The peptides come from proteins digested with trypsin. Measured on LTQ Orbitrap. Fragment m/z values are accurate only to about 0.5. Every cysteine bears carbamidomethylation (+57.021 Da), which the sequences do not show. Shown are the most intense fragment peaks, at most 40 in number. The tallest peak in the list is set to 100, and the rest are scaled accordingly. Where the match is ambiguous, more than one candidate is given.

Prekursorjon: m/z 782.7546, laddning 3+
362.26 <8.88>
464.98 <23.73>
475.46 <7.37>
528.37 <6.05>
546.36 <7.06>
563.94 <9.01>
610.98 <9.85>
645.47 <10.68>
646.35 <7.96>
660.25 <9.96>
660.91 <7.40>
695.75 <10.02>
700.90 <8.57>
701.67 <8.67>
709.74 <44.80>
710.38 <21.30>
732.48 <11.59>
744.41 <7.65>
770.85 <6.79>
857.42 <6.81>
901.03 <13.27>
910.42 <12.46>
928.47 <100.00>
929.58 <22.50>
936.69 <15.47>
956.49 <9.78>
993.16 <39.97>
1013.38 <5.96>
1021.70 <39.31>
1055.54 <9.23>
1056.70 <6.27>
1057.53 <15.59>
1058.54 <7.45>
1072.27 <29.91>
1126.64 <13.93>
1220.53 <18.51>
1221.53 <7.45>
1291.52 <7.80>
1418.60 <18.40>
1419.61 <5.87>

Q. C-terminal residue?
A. Lysine, written K.

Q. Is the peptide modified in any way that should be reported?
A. No, none.

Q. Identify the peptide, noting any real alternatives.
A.
  IKDWTNVVVAYEPVWAIGTGK | 99%

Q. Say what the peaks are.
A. 928.47 -> y9; 709.74 -> b12++; 993.16 -> b17++; 1021.70 -> b18++; 1072.27 -> b19++; 464.98 -> y9++; 929.58 -> y9 isotope; 1220.53 -> y11; 1418.60 -> b12; 1057.53 -> y10; 936.69 -> b16++; 1126.64 -> b10; 901.03 -> b15++; 910.42 -> y9-H2O; 732.48 -> y7; 645.47 -> b11++; 695.75 -> y13++; 610.98 -> y11++; 956.49 -> b8; 1055.54 -> b9; 563.94 -> b10++; 362.26 -> y4; 700.90 -> b12-H2O++; 1291.52 -> y12; 1221.53 -> y11 isotope; 1058.54 -> y10 isotope; 546.36 -> y6; 857.42 -> b7; 1056.70 -> b9 isotope; 1419.61 -> b12 isotope

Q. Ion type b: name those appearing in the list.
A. b7, b8, b9, b10, b11, b12, b15, b16, b17, b18 and b19.

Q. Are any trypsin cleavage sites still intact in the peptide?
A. Yes; the enzyme missed 1, after K2.

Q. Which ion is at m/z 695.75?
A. m/z 695.75 is labelled y13++, which refers to the last 13 residues (VAYEPVWAIGTGK), charge 2+.